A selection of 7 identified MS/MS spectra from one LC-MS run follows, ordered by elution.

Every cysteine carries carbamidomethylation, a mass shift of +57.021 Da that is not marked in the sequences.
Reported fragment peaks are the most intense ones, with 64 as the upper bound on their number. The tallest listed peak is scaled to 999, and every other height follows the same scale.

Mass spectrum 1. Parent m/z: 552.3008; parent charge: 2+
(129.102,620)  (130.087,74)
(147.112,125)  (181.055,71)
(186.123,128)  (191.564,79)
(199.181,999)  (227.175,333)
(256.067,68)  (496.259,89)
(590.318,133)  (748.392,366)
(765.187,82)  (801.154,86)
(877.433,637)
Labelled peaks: 129.102 [y1-H2O] | 130.087 [y1-NH3] | 147.112 [y1] | 186.123 [internal GK] | 199.181 [a2] | 227.175 [b2] | 590.318 [y5] | 748.392 [y7] | 877.433 [y8]
Top candidate: LLESAGKEEK, very likely

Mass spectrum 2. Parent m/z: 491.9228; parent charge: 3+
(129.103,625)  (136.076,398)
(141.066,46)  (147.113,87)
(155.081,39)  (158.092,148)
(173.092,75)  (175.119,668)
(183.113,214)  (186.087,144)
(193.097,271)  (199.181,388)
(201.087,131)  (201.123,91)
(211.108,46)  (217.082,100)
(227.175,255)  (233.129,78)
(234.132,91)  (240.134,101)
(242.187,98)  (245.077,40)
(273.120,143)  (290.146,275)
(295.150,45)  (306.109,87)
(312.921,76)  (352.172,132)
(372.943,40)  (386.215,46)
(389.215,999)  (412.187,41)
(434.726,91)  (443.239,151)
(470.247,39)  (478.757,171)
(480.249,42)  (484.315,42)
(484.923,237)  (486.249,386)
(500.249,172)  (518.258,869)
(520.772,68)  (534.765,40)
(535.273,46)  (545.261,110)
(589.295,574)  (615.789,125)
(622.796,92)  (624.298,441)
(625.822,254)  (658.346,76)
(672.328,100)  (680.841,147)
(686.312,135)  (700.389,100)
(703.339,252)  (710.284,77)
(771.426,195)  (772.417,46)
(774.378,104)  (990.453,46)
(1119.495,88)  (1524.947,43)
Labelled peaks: 158.092 [y1-NH3] | 173.092 [internal EA-CO] | 175.119 [y1] | 186.087 [internal AN] | 199.181 [a2] | 201.087 [internal EA] | 217.082 [internal ES] | 227.175 [b2] | 242.187 [internal LK] | 273.120 [y2-NH3] | 290.146 [y2] | 295.150 [y5 2+] | 352.172 [y6 2+] | 386.215 [b7 2+] | 389.215 [y3] | 434.726 [b8-NH3 2+] | 443.239 [b8 2+] | 470.247 [b9-NH3 2+] | 478.757 [b9 2+] | 484.315 [b4] | 486.249 [p-NH3 3+] | 500.249 [y4-H2O] | 518.258 [y4] | 534.765 [b10-NH3 2+] | 589.295 [y5] | 615.789 [y11-NH3 2+] | 624.298 [y11 2+] | 672.328 [y12-NH3 2+] | 680.841 [y12 2+] | 686.312 [y6-NH3] | 700.389 [b6] | 703.339 [y6] | 771.426 [b7] | 774.378 [y7] | 990.453 [y9] | 1119.495 [y10]
Top candidate: ILKESEANAEVDR, near certain

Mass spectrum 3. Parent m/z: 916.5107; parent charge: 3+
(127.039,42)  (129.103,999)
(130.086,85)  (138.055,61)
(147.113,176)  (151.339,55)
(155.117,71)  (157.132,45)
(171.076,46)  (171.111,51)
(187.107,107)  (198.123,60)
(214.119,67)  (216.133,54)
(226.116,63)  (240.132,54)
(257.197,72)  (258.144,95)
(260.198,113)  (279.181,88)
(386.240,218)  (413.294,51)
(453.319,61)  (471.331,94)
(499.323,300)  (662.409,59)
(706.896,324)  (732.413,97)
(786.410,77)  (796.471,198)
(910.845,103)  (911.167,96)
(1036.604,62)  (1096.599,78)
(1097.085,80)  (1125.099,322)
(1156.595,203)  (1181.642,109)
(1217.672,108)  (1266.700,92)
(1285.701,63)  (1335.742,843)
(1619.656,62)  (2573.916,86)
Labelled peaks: 129.103 [y1-H2O] | 130.086 [y1-NH3] | 147.113 [y1] | 171.111 [internal VA] | 187.107 [internal SV] | 198.123 [b2-H2O] | 214.119 [internal GGV] | 216.133 [b2] | 240.132 [internal SVA-H2O] | 257.197 [internal KK] | 258.144 [internal SVA] | 260.198 [y2] | 386.240 [b4] | 471.331 [a5] | 499.323 [b5] | 662.409 [y6] | 706.896 [b14 2+] | 732.413 [y14 2+] | 796.471 [y15 2+] | 910.845 [p-NH3 3+] | 1036.604 [y10] | 1096.599 [y21 2+] | 1125.099 [y22 2+] | 1156.595 [b12] | 1181.642 [y23 2+] | 1266.700 [y25 2+] | 1335.742 [y13]
Top candidate: KSVAIGGVTNNDKKPTTTTTATTSILK, very likely

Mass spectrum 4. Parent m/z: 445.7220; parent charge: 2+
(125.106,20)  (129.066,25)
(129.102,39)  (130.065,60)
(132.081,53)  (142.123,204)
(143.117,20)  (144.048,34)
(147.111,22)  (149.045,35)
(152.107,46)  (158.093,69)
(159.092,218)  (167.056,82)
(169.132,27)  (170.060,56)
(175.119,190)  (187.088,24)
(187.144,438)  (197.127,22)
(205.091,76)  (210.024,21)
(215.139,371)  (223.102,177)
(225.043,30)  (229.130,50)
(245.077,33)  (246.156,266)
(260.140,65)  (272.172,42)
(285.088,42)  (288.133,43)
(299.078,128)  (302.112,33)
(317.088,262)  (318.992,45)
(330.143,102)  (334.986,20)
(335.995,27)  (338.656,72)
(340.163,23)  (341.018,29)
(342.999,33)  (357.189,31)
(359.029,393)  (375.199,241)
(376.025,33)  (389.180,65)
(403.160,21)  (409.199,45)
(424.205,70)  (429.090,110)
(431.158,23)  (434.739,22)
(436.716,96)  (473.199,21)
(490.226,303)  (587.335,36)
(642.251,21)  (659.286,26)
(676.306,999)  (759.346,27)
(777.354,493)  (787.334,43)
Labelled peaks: 158.093 [y1-NH3] | 159.092 [imm W] | 175.119 [y1] | 187.144 [a2] | 197.127 [b2-H2O] | 215.139 [b2] | 229.130 [y2-NH3] | 245.077 [internal DE] | 246.156 [y2] | 260.140 [internal TW-CO] | 288.133 [internal TW] | 302.112 [internal WD] | 330.143 [y5-NH3 2+] | 338.656 [y5 2+] | 357.189 [y3-H2O] | 375.199 [y3] | 389.180 [y6 2+] | 403.160 [internal TWD] | 431.158 [internal WDE] | 436.716 [p-H2O 2+] | 473.199 [y4-NH3] | 490.226 [y4] | 659.286 [y5-NH3] | 676.306 [y5] | 759.346 [y6-H2O] | 777.354 [y6]
Top candidate: ITWDEAR, near certain

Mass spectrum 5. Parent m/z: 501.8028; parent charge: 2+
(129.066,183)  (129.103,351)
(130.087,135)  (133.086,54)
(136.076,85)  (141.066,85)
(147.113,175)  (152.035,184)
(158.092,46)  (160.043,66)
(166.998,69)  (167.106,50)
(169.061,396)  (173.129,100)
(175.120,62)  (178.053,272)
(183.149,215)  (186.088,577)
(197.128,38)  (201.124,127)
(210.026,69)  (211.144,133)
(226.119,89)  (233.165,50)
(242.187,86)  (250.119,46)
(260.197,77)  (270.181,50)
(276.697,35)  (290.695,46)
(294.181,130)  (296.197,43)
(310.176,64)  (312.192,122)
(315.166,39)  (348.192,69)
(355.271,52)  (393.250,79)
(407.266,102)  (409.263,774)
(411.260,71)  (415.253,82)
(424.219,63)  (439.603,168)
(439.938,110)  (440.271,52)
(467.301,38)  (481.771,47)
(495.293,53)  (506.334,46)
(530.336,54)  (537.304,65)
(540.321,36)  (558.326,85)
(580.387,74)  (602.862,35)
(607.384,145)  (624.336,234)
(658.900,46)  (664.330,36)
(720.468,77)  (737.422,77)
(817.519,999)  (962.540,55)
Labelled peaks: 129.103 [y1-H2O] | 130.087 [y1-NH3] | 147.113 [y1] | 158.092 [a2] | 169.061 [b2-NH3] | 173.129 [internal TV-CO] | 183.149 [internal PL-CO] | 186.088 [b2] | 201.124 [internal TV] | 211.144 [internal PL] | 226.119 [internal QP] | 242.187 [y2-H2O] | 260.197 [y2] | 294.181 [internal PLT-H2O] | 312.192 [internal PLT] | 348.192 [internal TVF] | 407.266 [y3] | 409.263 [y7 2+] | 411.260 [internal PLTV] | 506.334 [y4] | 558.326 [internal PLTVF] | 607.384 [y5] | 720.468 [y6] | 817.519 [y7]
Top candidate: GQPLTVFIK, near certain

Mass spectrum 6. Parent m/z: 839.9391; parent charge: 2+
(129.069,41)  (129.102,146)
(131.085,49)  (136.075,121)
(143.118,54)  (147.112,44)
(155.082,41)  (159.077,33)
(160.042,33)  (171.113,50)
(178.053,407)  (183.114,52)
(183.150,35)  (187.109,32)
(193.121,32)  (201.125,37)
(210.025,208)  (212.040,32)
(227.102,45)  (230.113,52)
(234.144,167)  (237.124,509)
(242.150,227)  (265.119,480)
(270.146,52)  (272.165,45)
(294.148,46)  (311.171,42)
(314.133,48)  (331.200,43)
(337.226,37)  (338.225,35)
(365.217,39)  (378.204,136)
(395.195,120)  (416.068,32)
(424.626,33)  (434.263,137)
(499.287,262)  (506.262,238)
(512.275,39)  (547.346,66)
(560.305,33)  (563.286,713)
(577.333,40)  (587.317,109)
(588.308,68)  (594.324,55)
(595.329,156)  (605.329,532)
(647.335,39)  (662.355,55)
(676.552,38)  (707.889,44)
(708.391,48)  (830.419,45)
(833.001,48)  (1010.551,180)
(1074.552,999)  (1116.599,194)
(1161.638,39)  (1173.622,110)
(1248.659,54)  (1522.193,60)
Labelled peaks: 129.102 [y1-H2O] | 136.075 [imm Y] | 147.112 [y1] | 187.109 [internal SV] | 227.102 [internal PE] | 237.124 [a2] | 242.150 [internal LQ] | 265.119 [b2] | 270.146 [internal PAT] | 294.148 [y2] | 314.133 [internal PES] | 331.200 [y3-CH4SO] | 378.204 [b3] | 395.195 [y3] | 499.287 [y5-CH4SO] | 506.262 [b4] | 512.275 [internal PESVV] | 563.286 [y5] | 577.333 [a5] | 587.317 [y11 2+] | 588.308 [b5-NH3] | 605.329 [b5] | 662.355 [y6] | 707.889 [y13 2+] | 708.391 [y13 2+ isotope] | 1010.551 [y10-CH4SO] | 1074.552 [y10] | 1116.599 [b10] | 1173.622 [y11]
Top candidate: TYLQVPESVVPATM(ox)K, near certain

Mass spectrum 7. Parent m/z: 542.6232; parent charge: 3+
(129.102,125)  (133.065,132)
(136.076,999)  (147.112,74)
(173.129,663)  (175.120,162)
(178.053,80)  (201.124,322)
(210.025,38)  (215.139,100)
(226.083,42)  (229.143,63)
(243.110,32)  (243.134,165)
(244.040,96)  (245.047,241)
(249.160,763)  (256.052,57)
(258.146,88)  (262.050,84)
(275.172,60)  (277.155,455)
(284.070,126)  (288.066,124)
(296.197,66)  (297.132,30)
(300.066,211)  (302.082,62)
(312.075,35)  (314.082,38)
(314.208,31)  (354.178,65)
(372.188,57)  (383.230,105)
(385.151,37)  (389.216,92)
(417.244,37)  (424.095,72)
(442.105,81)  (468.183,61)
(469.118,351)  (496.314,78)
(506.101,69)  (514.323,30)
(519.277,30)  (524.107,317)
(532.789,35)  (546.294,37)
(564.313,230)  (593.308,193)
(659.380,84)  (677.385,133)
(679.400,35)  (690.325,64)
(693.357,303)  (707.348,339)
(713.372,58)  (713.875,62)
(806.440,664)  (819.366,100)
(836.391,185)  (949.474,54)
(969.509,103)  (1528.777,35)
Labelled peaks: 129.102 [y1-H2O] | 136.076 [imm Y] | 147.112 [y1] | 173.129 [a2] | 201.124 [b2] | 215.139 [internal LE-CO] | 243.110 [internal NQ] | 243.134 [internal LE] | 249.160 [internal LY-CO] | 258.146 [y2-NH3] | 275.172 [y2] | 277.155 [internal LY] | 296.197 [b3-H2O] | 314.208 [b3] | 354.178 [y6 2+] | 372.188 [y3-NH3] | 383.230 [b4-H2O] | 389.216 [y3] | 496.314 [b5-H2O] | 514.323 [b5] | 593.308 [y5] | 659.380 [b6-H2O] | 677.385 [b6] | 690.325 [y6-NH3] | 707.348 [y6] | 713.372 [y12 2+] | 713.875 [y12 2+ isotope] | 819.366 [y7-NH3] | 836.391 [y7] | 949.474 [y8]
Top candidate: TVLSLYLENGFNQK, near certain

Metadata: In terms of species, the sample is from Dictyostelium discoideum. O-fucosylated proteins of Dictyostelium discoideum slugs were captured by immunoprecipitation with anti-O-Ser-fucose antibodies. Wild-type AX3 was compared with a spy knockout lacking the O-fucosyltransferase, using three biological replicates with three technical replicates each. The sample: strain: AX3; genotype: wild type; treatment: immunoprecipitation with anti-O-Ser-fucose antibody; extract: anti-FOS immunoprecipitate. Digest: trypsin. Precursors were fragmented using HCD; instrument: Q Exactive Plus.